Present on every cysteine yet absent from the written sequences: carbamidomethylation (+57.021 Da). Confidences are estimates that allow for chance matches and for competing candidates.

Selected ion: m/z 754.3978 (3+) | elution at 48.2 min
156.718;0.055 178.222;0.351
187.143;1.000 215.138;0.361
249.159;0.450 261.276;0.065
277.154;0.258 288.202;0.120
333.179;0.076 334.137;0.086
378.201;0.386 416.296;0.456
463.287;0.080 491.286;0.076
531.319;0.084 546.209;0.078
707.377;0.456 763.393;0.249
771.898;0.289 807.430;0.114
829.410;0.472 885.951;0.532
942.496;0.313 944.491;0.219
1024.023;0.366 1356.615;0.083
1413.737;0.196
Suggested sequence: TIYILDEPTTGLHFEDIRK - 99%
Precursor mass error: -1.1 ppm | Share of listed intensity explained: 84% | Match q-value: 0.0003 | Protein match: UvrABC system protein A (uvrA, A0QYW4) | Residues whose order the peaks leave open: T1-I2, P8-L12, F14-E15, I17-K19
Peak labels:
416.296  y3
531.319  y4
807.430  y6
944.491  y7
1413.737  y12
707.377  y12^2+
771.898  y13^2+
829.410  y14^2+
885.951  y15^2+
942.496  y16^2+
1024.023  y17^2+
215.138  b2
378.201  b3
491.286  b4
187.143  a2
463.287  a4
249.159  internal-IY-CO
277.154  internal-IY

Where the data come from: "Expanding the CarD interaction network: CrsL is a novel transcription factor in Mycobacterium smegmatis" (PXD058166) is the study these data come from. Taxon: Mycolicibacterium smegmatis. Experimental condition: material: cells; genotype: ApeB-FLAG; treatment: anhydrotetracycline induction; dose: 10 ng/mL anhydrotetracycline; time: exponential phase (6 h); medium: Middlebrook 7H9 with 0.2% glycerol and 0.05% Tween 80; extract: anti-FLAG immunoprecipitation eluate. Digestion was done with trypsin. Tandem mass spectra were obtained on Orbitrap Fusion Lumos by means of HCD fragmentation.